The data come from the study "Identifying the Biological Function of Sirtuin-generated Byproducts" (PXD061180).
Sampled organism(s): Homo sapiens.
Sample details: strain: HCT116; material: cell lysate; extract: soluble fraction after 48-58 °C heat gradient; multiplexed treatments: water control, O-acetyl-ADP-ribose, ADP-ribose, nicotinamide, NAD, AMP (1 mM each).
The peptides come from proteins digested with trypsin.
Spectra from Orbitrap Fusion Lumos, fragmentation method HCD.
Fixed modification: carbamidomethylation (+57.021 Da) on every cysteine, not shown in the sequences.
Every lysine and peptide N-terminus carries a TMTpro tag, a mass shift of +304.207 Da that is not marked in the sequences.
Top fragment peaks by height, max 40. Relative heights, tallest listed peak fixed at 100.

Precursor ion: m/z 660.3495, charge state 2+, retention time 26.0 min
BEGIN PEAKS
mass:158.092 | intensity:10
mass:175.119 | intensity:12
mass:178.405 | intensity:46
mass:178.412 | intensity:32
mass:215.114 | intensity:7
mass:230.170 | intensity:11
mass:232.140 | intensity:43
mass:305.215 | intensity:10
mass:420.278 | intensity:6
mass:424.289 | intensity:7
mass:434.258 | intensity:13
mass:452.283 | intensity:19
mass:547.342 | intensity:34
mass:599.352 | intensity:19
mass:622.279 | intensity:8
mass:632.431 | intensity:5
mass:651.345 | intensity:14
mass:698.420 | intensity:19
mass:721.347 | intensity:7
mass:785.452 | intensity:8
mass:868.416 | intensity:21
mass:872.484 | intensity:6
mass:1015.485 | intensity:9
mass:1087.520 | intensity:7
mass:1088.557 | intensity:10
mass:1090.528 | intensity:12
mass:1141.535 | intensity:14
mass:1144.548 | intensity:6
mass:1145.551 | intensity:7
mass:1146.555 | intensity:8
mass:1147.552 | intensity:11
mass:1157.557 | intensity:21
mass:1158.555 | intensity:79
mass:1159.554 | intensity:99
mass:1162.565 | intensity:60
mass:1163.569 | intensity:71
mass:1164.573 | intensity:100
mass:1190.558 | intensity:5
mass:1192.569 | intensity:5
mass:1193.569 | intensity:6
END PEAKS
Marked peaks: y1-NH3+ (158.092); y1+ (175.119); y2-NH3+ (215.114); y2+ (232.140); tag ion (305.215); a1+ (424.289); b1+ (452.283); b2+ (599.352); y6+ (622.279); precursor-H2O++ (651.345); b3+ (698.420); y7+ (721.347); b4+ (785.452); y8+ (868.416); b5+ (872.484); b7+ (1088.557)
Peptide candidates: {"FFVSSSQ[Deamidated]GR": "very high"}
Bond coverage: 7 of 8 | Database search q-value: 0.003 | Source protein: Basigin (BSG, P35613) | Observed mass: 1318.684 Da